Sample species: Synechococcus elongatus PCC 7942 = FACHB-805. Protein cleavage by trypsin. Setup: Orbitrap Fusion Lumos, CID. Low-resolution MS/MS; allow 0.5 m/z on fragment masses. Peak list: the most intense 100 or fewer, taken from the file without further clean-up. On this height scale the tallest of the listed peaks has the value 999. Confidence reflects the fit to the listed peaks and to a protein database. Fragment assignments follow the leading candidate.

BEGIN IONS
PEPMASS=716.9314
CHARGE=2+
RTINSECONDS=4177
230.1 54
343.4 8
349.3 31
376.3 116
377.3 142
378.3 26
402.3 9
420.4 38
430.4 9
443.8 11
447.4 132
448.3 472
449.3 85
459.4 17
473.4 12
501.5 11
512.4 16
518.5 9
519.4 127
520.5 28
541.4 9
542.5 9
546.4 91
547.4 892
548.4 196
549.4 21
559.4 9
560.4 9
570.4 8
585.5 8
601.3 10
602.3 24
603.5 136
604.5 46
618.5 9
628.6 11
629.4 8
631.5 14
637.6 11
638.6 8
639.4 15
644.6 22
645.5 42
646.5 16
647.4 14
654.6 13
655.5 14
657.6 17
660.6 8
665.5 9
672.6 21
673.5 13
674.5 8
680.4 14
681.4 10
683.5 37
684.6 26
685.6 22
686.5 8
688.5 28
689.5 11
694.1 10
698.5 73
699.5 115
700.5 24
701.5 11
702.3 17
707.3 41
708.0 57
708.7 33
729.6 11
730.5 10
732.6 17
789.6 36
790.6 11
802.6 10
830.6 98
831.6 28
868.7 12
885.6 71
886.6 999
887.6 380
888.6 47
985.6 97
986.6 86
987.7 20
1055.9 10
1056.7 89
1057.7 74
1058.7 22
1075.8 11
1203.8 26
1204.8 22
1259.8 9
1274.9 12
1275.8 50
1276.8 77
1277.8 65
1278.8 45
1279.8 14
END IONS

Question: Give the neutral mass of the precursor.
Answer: The calculation (m/z − 1.00728) × 2 returns 1431.848 Da.

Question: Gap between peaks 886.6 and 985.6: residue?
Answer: With a residue mass of 99.1, valine (V) matches the gap of 99.0.

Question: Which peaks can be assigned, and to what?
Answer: 349.3 a1; 376.3 y1; 377.3 b1; 378.3 b1 iso1; 420.4 a2; 447.4 y2; 448.3 b2; 449.3 b2 iso1; 519.4 a3; 546.4 y3; 547.4 b3; 548.4 b3 iso1; 603.5 y4; 604.5 y4 iso1; 644.6 b4; 683.5 b5-H2O; 708.0 prec-H2O++; 789.6 y6; 790.6 y6 iso1; 830.6 b6; 831.6 b6 iso1; 886.6 y7; 985.6 y8; 986.6 b8; 987.7 b8 iso1; 1056.7 y9; 1057.7 b9; 1058.7 b9 iso1

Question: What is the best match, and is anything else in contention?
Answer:
* (+229.16)-FAVPGEGVAK(+229.16) (99%)

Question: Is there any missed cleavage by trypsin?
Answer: Zero missed sites.

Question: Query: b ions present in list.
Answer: b1, b2, b3, b4, b6, b8 and b9.

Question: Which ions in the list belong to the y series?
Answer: y1, y2, y3, y4, y6, y7, y8 and y9.